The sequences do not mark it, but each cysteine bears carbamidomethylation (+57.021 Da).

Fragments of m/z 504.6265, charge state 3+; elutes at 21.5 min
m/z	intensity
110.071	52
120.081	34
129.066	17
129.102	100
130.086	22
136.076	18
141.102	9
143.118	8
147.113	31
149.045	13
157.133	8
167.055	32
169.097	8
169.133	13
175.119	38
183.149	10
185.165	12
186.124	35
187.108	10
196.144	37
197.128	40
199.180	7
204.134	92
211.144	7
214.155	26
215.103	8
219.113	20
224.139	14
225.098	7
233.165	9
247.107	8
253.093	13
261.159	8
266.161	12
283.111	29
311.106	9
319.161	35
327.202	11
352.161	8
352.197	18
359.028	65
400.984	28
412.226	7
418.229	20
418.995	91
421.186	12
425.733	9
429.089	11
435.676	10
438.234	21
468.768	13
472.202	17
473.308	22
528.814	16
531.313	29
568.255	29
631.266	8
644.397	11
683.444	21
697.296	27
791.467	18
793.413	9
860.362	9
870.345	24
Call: QIVDHKFILVN(deam)GK
Confidence: 99%
Not ruled out: n/a
Modified residues: deamidation on N11
Formula: C70H114N18O19
Monoisotopic mass: 1510.8508 Da
Precursor error: +4.6 ppm
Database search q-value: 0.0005
Measured neutral mass: 1510.858 Da
Stretches of unproven order: Q1-D4, H5-K6
Fragment annotation:
110.071: immonium H
120.081: immonium F
129.102: y1-H2O
130.086: y1-NH3
147.113: y1
186.124: y2-H2O
187.108: y2-NH3
204.134: y2
214.155: a2
224.139: b2-H2O
266.161: y5²⁺
319.161: y3
352.161: internal VDH
352.197: b6-H2O²⁺
418.229: y4
425.733: b7-H2O²⁺
438.234: b4-H2O
473.308: internal FILV
528.814: y9²⁺
531.313: y5
644.397: y6
791.467: y7

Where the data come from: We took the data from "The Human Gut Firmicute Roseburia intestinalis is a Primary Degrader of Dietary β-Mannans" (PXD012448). This sample is of Roseburia intestinalis L1-82 origin. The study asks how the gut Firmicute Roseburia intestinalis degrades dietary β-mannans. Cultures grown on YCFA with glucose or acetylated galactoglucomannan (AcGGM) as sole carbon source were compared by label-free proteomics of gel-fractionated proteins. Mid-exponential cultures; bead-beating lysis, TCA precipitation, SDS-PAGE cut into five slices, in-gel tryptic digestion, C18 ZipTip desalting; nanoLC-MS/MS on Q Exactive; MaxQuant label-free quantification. Sample conditions: strain: L1-82; genome: PRJNA30005; medium: YCFA with 0.5% acetylated galactoglucomannan; time: mid-exponential phase. Protease: trypsin. Instrument: Q Exactive (fragmentation by HCD).